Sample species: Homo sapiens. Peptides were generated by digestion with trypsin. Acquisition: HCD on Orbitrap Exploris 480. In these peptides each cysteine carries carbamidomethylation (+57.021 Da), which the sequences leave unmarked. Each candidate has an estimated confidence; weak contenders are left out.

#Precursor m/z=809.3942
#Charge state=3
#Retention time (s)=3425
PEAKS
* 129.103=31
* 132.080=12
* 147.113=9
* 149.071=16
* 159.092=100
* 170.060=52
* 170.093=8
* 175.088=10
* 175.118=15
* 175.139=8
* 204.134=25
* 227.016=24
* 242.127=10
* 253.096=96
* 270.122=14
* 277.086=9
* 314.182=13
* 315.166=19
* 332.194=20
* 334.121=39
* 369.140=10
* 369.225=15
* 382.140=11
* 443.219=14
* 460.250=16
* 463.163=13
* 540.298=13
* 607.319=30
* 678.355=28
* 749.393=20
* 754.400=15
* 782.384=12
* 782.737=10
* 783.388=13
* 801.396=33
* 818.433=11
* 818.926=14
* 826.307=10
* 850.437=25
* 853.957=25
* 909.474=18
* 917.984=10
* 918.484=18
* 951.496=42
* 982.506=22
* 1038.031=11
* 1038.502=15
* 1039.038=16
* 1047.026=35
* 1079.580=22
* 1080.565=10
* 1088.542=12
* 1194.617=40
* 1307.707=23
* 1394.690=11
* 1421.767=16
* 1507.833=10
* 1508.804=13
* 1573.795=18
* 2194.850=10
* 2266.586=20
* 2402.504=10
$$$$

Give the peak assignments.
159.092 -> W immonium | 951.496 -> y9 | 1194.617 -> y11 | 334.121 -> b2 | 1047.026 -> y19^2 | 129.103 -> y1-18 | 607.319 -> y5 | 678.355 -> y6 | 853.957 -> y16^2 | 850.437 -> y8 | 204.134 -> y2 | 1307.707 -> y12 | 982.506 -> y18^2 | 1079.580 -> y10 | 749.393 -> y7 | 332.194 -> y3 | 315.166 -> y3-17 | 909.474 -> y17-17^2 | 918.484 -> y17^2 iso1 | 460.250 -> y4 | 1038.502 -> y19-17^2 | 754.400 -> y14^2 | 270.122 -> b2-64 | 443.219 -> y4-17 | 540.298 -> y10^2 | 463.163 -> b3 | 314.182 -> y3-18 | 1038.031 -> y19-18^2 | 818.433 -> y15^2 | 917.984 -> y17^2 | 277.086 -> int M[+15.9949]E | 147.113 -> y1

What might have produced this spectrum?
WM[+15.9949]EEQAQSLIDKTTAAFQQGK, confident